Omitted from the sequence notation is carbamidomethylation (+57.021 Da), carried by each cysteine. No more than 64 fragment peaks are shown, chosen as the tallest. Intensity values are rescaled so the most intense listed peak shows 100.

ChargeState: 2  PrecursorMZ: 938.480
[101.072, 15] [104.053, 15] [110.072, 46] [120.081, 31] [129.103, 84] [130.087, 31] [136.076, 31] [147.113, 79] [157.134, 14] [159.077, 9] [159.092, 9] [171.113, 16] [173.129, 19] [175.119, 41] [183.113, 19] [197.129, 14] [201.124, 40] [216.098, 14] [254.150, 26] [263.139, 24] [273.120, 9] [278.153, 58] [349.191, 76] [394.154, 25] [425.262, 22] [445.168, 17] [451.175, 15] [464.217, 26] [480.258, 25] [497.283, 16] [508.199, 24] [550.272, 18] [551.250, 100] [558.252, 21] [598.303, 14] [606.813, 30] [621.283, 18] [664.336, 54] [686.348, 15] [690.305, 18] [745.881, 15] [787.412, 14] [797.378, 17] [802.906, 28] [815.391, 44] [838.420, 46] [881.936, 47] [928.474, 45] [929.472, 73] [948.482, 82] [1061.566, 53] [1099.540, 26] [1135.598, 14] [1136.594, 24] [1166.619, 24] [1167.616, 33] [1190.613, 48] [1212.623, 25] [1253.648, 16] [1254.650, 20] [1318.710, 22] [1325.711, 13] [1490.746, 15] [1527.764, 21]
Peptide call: ISANGDKEIGNIISDAMK, probability 99%
PTMs: none
Calculated mass: 1874.9408 Da
Intensity explained: 71%
Bonds covered: 15 of 17
Protein match: 60 kDa heat shock protein, mitochondrial (HSPD1, P10809)
Annotated peaks:
[101.072, 15] [unassigned] [104.053, 15] [M immonium] [110.072, 46] [unassigned] [120.081, 31] [unassigned] [129.103, 84] [y1-H2O+] [130.087, 31] [y1-NH3+] [136.076, 31] [unassigned] [147.113, 79] [y1+] [157.134, 14] [unassigned] [159.077, 9] [int(SA)] [159.092, 9] [unassigned] [171.113, 16] [int(IG)] [173.129, 19] [a2+] [175.119, 41] [unassigned] [183.113, 19] [b2-H2O+] [197.129, 14] [unassigned] [201.124, 40] [b2+] [216.098, 14] [unassigned] [254.150, 26] [b3-H2O+] [263.139, 24] [unassigned] [273.120, 9] [int(SAN)] [278.153, 58] [y2+] [349.191, 76] [y3+] [394.154, 25] [unassigned] [425.262, 22] [unassigned] [445.168, 17] [unassigned] [451.175, 15] [unassigned] [464.217, 26] [y4+] [480.258, 25] [unassigned] [497.283, 16] [unassigned] [508.199, 24] [unassigned] [550.272, 18] [b11++] [551.250, 100] [y5+] [558.252, 21] [b6+] [598.303, 14] [b12-NH3++] [606.813, 30] [b12++] [621.283, 18] [unassigned] [664.336, 54] [y6+] [686.348, 15] [b7+] [690.305, 18] [unassigned] [745.881, 15] [y14++] [787.412, 14] [unassigned] [797.378, 17] [b8-H2O+] [802.906, 28] [y15++] [815.391, 44] [b8+] [838.420, 46] [y16++] [881.936, 47] [y17++] [928.474, 45] [b9+] [929.472, 73] [precursor-H2O++] [948.482, 82] [y9+] [1061.566, 53] [y10+] [1099.540, 26] [b11+] [1135.598, 14] [unassigned] [1136.594, 24] [unassigned] [1166.619, 24] [unassigned] [1167.616, 33] [unassigned] [1190.613, 48] [y11+] [1212.623, 25] [b12+] [1253.648, 16] [unassigned] [1254.650, 20] [unassigned] [1318.710, 22] [y12+] [1325.711, 13] [b13+] [1490.746, 15] [y14+] [1527.764, 21] [b15+]

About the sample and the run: Taxon: Homo sapiens. The sample: material: kidney tissue; method: LC-MS/MS, Q Exactive HF. Precursor fragmentation: HCD.